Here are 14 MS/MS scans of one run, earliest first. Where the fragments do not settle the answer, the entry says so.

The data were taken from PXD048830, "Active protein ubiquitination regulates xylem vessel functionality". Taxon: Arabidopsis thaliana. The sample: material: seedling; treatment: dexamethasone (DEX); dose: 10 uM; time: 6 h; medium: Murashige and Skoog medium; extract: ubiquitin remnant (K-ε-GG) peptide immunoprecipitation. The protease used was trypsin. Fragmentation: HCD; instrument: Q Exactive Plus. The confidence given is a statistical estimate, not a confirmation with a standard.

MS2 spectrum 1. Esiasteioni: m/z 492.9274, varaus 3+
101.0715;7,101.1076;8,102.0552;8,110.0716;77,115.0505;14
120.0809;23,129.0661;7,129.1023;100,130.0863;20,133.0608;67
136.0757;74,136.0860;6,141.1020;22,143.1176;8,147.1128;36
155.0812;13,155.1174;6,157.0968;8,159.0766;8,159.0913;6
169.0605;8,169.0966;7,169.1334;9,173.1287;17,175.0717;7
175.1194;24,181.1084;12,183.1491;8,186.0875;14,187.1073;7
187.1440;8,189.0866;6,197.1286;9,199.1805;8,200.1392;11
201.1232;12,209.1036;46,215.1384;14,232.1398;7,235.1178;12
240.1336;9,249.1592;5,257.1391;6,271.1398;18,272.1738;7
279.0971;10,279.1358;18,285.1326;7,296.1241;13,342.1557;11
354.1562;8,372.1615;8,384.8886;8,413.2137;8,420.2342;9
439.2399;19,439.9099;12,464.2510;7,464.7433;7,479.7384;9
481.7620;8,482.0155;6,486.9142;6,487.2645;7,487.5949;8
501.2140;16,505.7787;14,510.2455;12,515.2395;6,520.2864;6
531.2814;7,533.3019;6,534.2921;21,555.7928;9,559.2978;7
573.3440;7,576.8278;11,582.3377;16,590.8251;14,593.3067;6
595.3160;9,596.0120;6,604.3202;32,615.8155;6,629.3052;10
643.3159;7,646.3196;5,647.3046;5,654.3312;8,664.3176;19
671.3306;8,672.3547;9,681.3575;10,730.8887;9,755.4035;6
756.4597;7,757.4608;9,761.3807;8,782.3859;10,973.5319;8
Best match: HAYEKPVK[GG]IYN selected as M+1 [near certain, 99%]
Ion assignments: 133.0608 = y1, 296.1241 = y2, 209.1036 = b2, 372.1615 = b3, 501.2140 = b4, 629.3052 = b5, 413.2137 = b7²⁺, 534.2921 = b8²⁺, 590.8251 = b9²⁺, 672.3547 = b10²⁺, 115.0505 = y1-H2O, 279.0971 = y2-NH3, 354.1562 = b3-H2O, 181.1084 = a2, 486.9142 = precursor-NH3³⁺, 101.1076 = imm(K), 102.0552 = imm(E), 110.0716 = imm(H), 136.0757 = imm(Y)

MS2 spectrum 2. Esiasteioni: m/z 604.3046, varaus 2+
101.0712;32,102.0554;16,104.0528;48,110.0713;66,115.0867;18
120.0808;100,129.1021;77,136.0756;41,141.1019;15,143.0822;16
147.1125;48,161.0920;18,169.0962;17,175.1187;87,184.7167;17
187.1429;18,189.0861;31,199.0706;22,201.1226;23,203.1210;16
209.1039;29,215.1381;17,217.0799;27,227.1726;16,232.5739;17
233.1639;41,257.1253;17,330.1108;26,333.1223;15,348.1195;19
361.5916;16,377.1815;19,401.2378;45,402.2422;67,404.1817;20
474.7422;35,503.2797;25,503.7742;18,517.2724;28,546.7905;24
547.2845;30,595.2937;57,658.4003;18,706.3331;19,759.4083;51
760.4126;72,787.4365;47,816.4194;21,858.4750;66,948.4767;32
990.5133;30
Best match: DTMVK[GG]INDR selected as M+2 [near certain, 99%]
Ion assignments: 175.1187 = y1, 404.1817 = y3, 517.2724 = y4, 759.4083 = y5, 858.4750 = y6, 217.0799 = b2, 348.1195 = b3, 199.0706 = b2-H2O, 330.1108 = b3-H2O, 189.0861 = a2, 104.0528 = imm(M), 760.4126 = y5 13C

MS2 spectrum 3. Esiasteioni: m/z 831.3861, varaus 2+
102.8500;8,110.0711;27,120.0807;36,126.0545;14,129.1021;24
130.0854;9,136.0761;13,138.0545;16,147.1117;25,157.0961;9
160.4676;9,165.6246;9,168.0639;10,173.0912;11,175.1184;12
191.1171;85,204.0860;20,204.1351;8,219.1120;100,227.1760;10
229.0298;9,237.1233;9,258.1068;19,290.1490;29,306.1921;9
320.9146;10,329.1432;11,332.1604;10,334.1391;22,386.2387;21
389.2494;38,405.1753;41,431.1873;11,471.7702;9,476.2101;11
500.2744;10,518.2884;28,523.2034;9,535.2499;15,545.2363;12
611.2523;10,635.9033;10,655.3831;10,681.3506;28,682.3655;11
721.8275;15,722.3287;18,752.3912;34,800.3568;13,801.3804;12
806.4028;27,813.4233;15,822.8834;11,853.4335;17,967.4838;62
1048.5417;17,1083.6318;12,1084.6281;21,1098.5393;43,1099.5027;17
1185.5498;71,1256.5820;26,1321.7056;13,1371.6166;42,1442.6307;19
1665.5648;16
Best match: AFADASMNTAYEK[GG]K selected as M+1 [near certain, 99%]
Ion assignments: 147.1117 = y1, 389.2494 = y2, 518.2884 = y3, 681.3506 = y4, 752.3912 = y5, 853.4335 = y6, 967.4838 = y7, 1185.5498 = y9, 1256.5820 = y10, 1371.6166 = y11, 1442.6307 = y12, 721.8275 = y12²⁺, 219.1120 = b2, 290.1490 = b3, 405.1753 = b4, 476.2101 = b5, 129.1021 = y1-H2O, 130.0854 = y1-NH3, 500.2744 = y3-H2O, 545.2363 = b6-H2O, 191.1171 = a2, 173.0912 = int(TA), 258.1068 = int(ADA), 334.1391 = int(FAD), 535.2499 = int(YEK[GG]), 120.0807 = imm(F), 136.0761 = imm(Y), 722.3287 = y12²⁺ 13C

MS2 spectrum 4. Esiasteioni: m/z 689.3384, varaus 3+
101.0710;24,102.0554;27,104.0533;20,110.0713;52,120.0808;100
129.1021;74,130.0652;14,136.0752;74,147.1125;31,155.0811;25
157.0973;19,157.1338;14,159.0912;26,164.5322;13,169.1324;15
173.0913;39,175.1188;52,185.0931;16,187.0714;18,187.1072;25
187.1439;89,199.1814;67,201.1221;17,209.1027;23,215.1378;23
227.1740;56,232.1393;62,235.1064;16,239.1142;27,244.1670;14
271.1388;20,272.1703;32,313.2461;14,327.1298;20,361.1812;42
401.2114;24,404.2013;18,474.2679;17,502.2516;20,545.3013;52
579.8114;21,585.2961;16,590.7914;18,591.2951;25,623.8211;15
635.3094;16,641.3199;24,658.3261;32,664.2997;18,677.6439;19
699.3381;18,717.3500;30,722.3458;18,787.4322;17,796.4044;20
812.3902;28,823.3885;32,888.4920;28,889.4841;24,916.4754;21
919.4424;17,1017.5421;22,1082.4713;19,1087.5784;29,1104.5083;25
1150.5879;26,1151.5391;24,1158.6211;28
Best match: EAGSTM[Oxidation]DVVAAQTK[GG]AIADR selected as M+2 [very likely, 90%]
Ion assignments: 175.1188 = y1, 361.1812 = y3, 474.2679 = y4, 545.3013 = y5, 787.4322 = y6, 888.4920 = y7, 1087.5784 = y9, 1158.6211 = y10, 579.8114 = y10²⁺, 327.1298 = b4-H2O, 102.0554 = a1, 173.0913 = a2, 101.0710 = imm(Q), 104.0533 = imm(M)

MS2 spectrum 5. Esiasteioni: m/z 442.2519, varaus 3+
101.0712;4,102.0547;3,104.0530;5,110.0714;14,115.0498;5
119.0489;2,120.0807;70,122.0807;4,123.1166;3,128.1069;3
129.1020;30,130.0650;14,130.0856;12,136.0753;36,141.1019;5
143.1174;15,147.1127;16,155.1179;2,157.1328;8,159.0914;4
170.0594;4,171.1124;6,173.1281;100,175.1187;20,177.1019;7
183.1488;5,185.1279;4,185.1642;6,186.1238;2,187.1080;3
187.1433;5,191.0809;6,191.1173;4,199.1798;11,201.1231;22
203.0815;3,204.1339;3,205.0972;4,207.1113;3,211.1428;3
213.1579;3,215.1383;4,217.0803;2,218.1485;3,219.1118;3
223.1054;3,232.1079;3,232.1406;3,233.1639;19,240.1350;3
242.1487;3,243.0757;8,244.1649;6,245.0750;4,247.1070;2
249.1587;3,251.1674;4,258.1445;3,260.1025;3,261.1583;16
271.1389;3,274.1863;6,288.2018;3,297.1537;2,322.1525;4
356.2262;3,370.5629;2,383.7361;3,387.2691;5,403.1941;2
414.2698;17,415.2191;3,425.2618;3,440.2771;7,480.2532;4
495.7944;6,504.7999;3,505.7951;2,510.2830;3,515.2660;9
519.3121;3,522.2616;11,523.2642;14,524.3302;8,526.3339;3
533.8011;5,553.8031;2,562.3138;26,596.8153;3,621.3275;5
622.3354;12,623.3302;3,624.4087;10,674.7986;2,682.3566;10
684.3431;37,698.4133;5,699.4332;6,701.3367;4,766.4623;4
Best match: SLDELK[GG]HLVR selected as M+1 [near certain, 99%]
Ion assignments: 175.1187 = y1, 274.1863 = y2, 387.2691 = y3, 524.3302 = y4, 766.4623 = y5, 383.7361 = y5²⁺, 440.2771 = y6²⁺, 504.7999 = y7²⁺, 562.3138 = y8²⁺, 201.1231 = b2, 495.7944 = y7-H2O²⁺, 553.8031 = y8-NH3²⁺, 173.1281 = a2, 102.0547 = imm(E), 110.0714 = imm(H)

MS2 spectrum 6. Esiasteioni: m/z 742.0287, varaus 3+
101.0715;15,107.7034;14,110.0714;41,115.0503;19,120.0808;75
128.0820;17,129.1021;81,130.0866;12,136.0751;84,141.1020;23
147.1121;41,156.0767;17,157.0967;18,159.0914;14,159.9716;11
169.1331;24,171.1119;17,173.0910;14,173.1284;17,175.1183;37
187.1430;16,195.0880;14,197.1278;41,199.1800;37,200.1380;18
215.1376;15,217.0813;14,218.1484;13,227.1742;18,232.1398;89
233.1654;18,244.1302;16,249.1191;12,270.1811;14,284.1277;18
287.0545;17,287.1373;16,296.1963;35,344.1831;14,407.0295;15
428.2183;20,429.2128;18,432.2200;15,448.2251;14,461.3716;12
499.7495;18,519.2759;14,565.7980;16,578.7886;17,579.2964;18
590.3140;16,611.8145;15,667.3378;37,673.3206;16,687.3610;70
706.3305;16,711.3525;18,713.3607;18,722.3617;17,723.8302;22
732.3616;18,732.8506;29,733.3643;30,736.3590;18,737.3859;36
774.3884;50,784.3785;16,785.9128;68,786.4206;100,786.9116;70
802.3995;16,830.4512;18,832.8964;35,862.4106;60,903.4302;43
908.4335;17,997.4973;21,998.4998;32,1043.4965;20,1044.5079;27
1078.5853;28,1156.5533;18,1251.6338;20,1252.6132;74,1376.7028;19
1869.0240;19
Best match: LK[GG]YHSNADLYESPAASWR selected as M+2 [near certain, 99%]
Ion assignments: 175.1183 = y1, 448.2251 = y3, 519.2759 = y4, 590.3140 = y5, 687.3610 = y6, 344.1831 = y6²⁺, 774.3884 = y7, 903.4302 = y8, 429.2128 = b6²⁺, 1043.4965 = b8, 1156.5533 = b9, 578.7886 = b9²⁺, 287.1373 = y5-NH3²⁺, 110.0714 = imm(H), 136.0751 = imm(Y), 159.0914 = imm(W), 1044.5079 = b8 13C

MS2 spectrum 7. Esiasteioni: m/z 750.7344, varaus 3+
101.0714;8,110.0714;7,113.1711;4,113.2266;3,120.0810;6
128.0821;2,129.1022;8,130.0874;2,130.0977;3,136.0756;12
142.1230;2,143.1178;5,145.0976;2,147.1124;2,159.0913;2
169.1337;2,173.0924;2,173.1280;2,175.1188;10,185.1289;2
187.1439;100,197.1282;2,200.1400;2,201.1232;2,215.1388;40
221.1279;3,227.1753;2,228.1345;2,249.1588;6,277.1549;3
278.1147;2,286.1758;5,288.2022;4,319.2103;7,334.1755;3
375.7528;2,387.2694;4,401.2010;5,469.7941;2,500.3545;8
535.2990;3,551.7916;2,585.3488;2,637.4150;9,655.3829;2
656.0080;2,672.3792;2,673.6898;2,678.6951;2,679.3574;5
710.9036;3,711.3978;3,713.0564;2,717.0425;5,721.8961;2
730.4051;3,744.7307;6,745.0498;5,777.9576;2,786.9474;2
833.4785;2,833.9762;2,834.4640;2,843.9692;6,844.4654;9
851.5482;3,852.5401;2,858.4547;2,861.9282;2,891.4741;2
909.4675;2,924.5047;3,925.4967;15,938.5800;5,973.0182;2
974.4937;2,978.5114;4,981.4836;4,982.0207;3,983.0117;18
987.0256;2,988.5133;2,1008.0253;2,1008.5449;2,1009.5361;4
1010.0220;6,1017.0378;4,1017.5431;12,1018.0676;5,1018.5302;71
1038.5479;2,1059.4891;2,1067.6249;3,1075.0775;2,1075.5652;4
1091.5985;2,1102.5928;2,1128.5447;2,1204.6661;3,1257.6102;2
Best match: LYGVEPVESAILSGGK[GG]PGPHK selected as M+1 [very likely, 90%]
Ion assignments: 147.1124 = y1, 535.2990 = y5, 834.4640 = y7, 891.4741 = y8, 978.5114 = y9, 1091.5985 = y10, 1204.6661 = y11, 844.4654 = y16²⁺, 987.0256 = y19²⁺, 277.1549 = b2, 334.1755 = b3, 974.4937 = b9, 129.1022 = y1-H2O, 130.0874 = y1-NH3, 249.1588 = a2, 744.7307 = precursor-NH3³⁺, 110.0714 = imm(H), 136.0756 = imm(Y)

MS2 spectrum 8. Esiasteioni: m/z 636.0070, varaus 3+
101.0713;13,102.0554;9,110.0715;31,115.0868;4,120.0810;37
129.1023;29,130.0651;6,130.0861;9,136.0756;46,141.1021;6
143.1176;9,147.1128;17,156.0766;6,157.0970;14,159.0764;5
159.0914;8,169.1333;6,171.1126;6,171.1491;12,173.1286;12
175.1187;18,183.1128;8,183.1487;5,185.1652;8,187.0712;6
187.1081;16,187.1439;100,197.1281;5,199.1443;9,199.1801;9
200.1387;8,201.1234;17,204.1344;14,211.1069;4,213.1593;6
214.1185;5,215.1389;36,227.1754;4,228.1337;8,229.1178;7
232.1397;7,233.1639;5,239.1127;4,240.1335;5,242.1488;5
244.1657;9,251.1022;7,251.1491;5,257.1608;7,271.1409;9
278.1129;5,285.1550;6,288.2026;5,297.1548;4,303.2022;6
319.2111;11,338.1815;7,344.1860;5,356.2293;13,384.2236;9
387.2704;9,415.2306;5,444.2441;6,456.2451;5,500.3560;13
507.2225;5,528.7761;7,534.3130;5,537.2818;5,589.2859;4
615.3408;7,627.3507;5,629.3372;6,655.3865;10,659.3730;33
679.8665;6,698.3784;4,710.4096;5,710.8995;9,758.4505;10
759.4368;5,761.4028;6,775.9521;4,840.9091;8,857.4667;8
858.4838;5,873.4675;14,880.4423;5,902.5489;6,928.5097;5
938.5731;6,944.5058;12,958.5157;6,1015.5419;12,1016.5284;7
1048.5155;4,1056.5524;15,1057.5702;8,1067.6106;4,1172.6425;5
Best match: VGGGIYTK[GG]AADVGADLVGK selected as M+1 [near certain, 99%]
Ion assignments: 147.1128 = y1, 204.1344 = y2, 303.2022 = y3, 659.3730 = y7, 873.4675 = y9, 944.5058 = y10, 1015.5419 = y11, 629.3372 = y12²⁺, 679.8665 = y13²⁺, 761.4028 = y14²⁺, 157.0970 = b2, 214.1185 = b3, 271.1409 = b4, 384.2236 = b5, 130.0861 = y1-NH3, 187.1081 = y2-NH3, 129.1023 = a2, 356.2293 = a5, 228.1337 = int(GGI), 285.1550 = int(GGGI), 415.2306 = int(TK[GG]A), 136.0756 = imm(Y)

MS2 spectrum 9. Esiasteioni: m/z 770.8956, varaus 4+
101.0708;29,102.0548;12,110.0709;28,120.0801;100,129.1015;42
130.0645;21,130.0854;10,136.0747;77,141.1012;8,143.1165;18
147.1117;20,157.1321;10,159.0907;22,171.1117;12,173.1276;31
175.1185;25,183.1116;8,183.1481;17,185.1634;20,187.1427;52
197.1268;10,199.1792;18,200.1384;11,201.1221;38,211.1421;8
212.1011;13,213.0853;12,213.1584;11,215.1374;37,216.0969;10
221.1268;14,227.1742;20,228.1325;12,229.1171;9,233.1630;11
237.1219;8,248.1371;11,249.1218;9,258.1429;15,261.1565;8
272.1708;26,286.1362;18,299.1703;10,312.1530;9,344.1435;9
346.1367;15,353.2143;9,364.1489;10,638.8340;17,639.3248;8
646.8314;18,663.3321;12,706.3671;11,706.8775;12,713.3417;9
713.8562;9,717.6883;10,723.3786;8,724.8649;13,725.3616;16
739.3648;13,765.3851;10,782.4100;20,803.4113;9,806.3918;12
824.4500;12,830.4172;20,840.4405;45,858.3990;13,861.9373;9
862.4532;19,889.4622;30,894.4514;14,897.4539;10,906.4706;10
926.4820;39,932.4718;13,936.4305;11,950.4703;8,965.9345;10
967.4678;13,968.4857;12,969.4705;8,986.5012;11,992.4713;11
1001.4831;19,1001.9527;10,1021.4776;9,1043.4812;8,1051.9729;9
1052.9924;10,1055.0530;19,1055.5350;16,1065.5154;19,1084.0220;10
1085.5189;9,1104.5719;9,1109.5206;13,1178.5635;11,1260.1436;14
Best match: DGIQFPDVVHALKPNPK[GG]TNIQEYWR selected as M+1 [toss-up, 45%]; DGIQ[Deamidated]FPDVVHALKPNPK[GG]TNIQEYWR [long shot, 20%]; DGIQFPDVVHALKPN[Deamidated]PK[GG]TNIQEYWR [long shot, 5%]; another sequence or form [long shot, 30%]
Ion assignments for the first candidate: 175.1185 = y1, 894.4514 = y6, 1109.5206 = y8, 724.8649 = y10²⁺, 830.4172 = y12²⁺, 1055.0530 = y16²⁺, 1104.5719 = y17²⁺, 1260.1436 = y20²⁺, 840.4405 = y20³⁺, 889.4622 = y21³⁺, 286.1362 = b3, 646.8314 = b12²⁺, 258.1429 = a3, 299.1703 = int(GIQ), 312.1530 = int(PDV), 101.0708 = imm(Q), 102.0548 = imm(E), 110.0709 = imm(H), 120.0801 = imm(F), 136.0747 = imm(Y), 159.0907 = imm(W), 725.3616 = y10²⁺ 13C

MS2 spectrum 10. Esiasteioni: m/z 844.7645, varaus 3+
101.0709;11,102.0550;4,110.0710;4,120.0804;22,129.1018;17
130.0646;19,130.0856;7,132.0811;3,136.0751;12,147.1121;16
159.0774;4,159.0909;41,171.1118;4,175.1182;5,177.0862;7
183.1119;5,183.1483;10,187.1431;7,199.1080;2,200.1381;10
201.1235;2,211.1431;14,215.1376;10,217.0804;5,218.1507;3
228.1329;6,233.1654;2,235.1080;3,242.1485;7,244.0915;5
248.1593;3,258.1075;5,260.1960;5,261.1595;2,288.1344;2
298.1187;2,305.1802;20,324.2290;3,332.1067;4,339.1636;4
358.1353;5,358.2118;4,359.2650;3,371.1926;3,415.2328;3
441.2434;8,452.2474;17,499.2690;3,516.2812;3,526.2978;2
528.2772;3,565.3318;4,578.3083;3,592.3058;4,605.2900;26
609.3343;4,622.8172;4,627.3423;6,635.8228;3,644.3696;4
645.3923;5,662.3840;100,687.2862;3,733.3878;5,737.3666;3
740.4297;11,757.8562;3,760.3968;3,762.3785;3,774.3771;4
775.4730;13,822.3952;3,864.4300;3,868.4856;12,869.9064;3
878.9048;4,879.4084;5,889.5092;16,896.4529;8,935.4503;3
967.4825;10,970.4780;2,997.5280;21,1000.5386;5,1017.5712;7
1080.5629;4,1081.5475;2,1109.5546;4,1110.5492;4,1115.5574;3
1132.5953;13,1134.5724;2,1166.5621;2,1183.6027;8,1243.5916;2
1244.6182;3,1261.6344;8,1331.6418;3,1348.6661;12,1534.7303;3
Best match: TPK[GG]SVLQEWSEDQNIPLFGTK selected as M+1 [near certain, 99%]
Ion assignments: 147.1121 = y1, 248.1593 = y2, 305.1802 = y3, 452.2474 = y4, 565.3318 = y5, 662.3840 = y6, 775.4730 = y7, 889.5092 = y8, 1017.5712 = y9, 1132.5953 = y10, 1261.6344 = y11, 1348.6661 = y12, 199.1080 = b2, 441.2434 = b3, 528.2772 = b4, 627.3423 = b5, 740.4297 = b6, 868.4856 = b7, 997.5280 = b8, 499.2690 = b8²⁺, 1183.6027 = b9, 592.3058 = b9²⁺, 635.8228 = b10²⁺, 757.8562 = b12²⁺, 878.9048 = b14²⁺, 935.4503 = b15²⁺, 129.1018 = y1-H2O, 130.0856 = y1-NH3, 644.3696 = y6-H2O, 1000.5386 = y9-NH3, 1244.6182 = y11-NH3, 1331.6418 = y12-NH3, 609.3343 = b5-H2O, 869.9064 = b14-H2O²⁺, 171.1118 = a2, 159.0774 = int(GT), 183.1483 = int(IP-CO), 200.1381 = int(NI-CO), 211.1431 = int(IP), 217.0804 = int(SE), 228.1329 = int(NI), 233.1654 = int(LF-CO), 242.1485 = int(LQ), 244.0915 = int(DQ), 258.1075 = int(QE), 261.1595 = int(LF), 324.2290 = int(IPL), 332.1067 = int(SED), 358.1353 = int(DQN), 358.2118 = int(PLF), 371.1926 = int(LQE), 415.2328 = int(PLFG), 516.2812 = int(PLFGT), 526.2978 = int(PK[GG]SV), 101.0709 = imm(Q), 102.0550 = imm(E), 120.0804 = imm(F), 159.0909 = imm(W), 879.4084 = b14²⁺ 13C

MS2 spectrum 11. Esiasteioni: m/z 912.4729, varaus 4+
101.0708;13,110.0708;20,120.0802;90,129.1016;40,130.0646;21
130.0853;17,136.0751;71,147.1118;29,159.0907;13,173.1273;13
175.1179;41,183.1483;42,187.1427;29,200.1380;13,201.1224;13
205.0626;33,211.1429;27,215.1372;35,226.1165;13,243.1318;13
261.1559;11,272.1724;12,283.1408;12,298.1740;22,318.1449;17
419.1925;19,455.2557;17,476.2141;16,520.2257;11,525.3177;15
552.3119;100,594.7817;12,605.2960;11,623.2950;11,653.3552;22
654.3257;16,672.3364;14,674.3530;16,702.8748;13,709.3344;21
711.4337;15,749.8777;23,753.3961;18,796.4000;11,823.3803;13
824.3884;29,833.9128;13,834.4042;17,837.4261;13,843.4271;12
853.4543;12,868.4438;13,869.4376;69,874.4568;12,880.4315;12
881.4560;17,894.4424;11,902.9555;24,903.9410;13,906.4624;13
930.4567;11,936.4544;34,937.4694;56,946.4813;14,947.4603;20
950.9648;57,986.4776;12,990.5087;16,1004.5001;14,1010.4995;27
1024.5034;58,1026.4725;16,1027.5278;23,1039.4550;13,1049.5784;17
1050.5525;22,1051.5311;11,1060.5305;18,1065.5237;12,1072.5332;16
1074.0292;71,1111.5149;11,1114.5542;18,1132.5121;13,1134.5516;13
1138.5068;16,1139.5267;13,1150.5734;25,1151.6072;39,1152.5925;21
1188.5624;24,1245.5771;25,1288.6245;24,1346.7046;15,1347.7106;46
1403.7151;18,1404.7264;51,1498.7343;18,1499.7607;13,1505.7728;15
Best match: IIGFHGFADSHLNSLGAYFVPISSSSSSLTPPPNK selected as M+2 [very likely, 90%]
Ion assignments: 147.1118 = y1, 261.1559 = y2, 455.2557 = y4, 552.3119 = y5, 653.3552 = y6, 853.4543 = y8, 1027.5278 = y10, 1114.5542 = y11, 1288.6245 = y13, 1498.7343 = y15, 749.8777 = y15²⁺, 843.4271 = b8, 833.9128 = b16²⁺, 869.4376 = b17²⁺, 950.9648 = b18²⁺, 1024.5034 = b19²⁺, 1074.0292 = b20²⁺, 129.1016 = y1-H2O, 130.0853 = y1-NH3, 1010.4995 = y10-NH3, 796.4000 = b15-H2O²⁺, 1065.5237 = b20-NH3²⁺, 298.1740 = int(PIS), 110.0708 = imm(H), 120.0802 = imm(F), 136.0751 = imm(Y)

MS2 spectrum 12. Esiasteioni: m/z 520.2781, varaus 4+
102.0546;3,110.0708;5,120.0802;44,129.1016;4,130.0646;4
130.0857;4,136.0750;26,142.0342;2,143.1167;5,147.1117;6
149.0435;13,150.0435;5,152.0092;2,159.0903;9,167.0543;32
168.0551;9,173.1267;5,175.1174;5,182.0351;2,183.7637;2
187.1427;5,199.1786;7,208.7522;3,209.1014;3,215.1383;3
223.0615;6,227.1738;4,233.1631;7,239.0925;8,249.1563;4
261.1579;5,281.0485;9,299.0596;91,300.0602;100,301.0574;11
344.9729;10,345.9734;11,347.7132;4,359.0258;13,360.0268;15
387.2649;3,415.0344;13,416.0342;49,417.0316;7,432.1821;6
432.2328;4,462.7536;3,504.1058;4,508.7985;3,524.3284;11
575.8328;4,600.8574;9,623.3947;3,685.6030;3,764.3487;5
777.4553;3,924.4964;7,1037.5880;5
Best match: SK[GG]ADTFYLLDWVHVLR selected as M+1 [very likely, 90%]
Ion assignments: 175.1174 = y1, 387.2649 = y3, 524.3284 = y4, 623.3947 = y5, 924.4964 = y7, 462.7536 = y7²⁺, 1037.5880 = y8, 575.8328 = y9²⁺, 764.3487 = b6, 110.0708 = imm(H), 120.0802 = imm(F), 136.0750 = imm(Y), 159.0903 = imm(W)

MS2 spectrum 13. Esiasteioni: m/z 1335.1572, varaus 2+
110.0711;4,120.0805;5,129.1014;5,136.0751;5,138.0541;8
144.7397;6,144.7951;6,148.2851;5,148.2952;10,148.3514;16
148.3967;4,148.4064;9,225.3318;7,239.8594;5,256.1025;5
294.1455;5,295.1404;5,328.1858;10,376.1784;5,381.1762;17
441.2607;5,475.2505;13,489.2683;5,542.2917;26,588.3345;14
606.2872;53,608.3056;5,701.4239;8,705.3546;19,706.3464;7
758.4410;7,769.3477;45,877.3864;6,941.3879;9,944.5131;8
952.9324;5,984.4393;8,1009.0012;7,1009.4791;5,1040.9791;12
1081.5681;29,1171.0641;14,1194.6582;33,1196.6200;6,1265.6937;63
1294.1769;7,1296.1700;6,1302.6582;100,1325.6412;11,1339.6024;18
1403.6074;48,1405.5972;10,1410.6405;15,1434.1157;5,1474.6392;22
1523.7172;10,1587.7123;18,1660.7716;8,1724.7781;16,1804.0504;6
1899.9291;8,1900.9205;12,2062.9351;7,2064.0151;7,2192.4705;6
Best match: VLDFILGWHLAPTTYGDYPQSM[Oxidation]K selected as M+1 [near certain, 99%]
Ion assignments: 294.1455 = y2, 381.1762 = y3, 606.2872 = y5, 769.3477 = y6, 941.3879 = y8, 1403.6074 = y12, 1474.6392 = y13, 1587.7123 = y14, 1724.7781 = y15, 984.4393 = y17²⁺, 1040.9791 = y18²⁺, 1171.0641 = y20²⁺, 328.1858 = b3, 475.2505 = b4, 588.3345 = b5, 701.4239 = b6, 758.4410 = b7, 944.5131 = b8, 1081.5681 = b9, 1194.6582 = b10, 1265.6937 = b11, 1899.9291 = b17, 129.1014 = y1-H2O, 542.2917 = y5-CH4SO, 705.3546 = y6-CH4SO, 1339.6024 = y12-CH4SO, 1410.6405 = y13-CH4SO, 1523.7172 = y14-CH4SO, 1660.7716 = y15-CH4SO, 2062.9351 = y18-H2O, 1325.6412 = precursor-H2O²⁺, 489.2683 = int(LDFI), 110.0711 = imm(H), 120.0805 = imm(F), 136.0751 = imm(Y), 1900.9205 = b17 13C

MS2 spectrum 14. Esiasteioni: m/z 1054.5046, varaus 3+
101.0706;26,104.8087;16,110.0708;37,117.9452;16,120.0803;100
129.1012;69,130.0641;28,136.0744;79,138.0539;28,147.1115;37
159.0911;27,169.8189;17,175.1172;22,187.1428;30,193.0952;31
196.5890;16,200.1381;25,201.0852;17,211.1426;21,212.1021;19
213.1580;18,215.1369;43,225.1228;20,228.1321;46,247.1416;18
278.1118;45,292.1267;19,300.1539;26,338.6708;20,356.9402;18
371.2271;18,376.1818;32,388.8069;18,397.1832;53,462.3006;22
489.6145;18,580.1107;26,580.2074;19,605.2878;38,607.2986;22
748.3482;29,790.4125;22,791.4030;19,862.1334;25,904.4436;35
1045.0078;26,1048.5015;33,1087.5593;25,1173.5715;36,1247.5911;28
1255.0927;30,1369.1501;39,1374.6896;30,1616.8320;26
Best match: GYGFVQYDTDEAAQGAIDK[GG]LNGMLLNDK selected as M+1 [very likely, 85%]; another sequence or form [long shot, 15%]
Ion assignments: 147.1115 = y1, 376.1818 = y3, 790.4125 = y7, 904.4436 = y8, 1374.6896 = y11, 1173.5715 = y21²⁺, 1255.0927 = y22²⁺, 278.1118 = b3, 129.1012 = y1-H2O, 193.0952 = a2, 1048.5015 = precursor-NH3³⁺, 300.1539 = int(AID), 101.0706 = imm(Q), 120.0803 = imm(F), 136.0744 = imm(Y)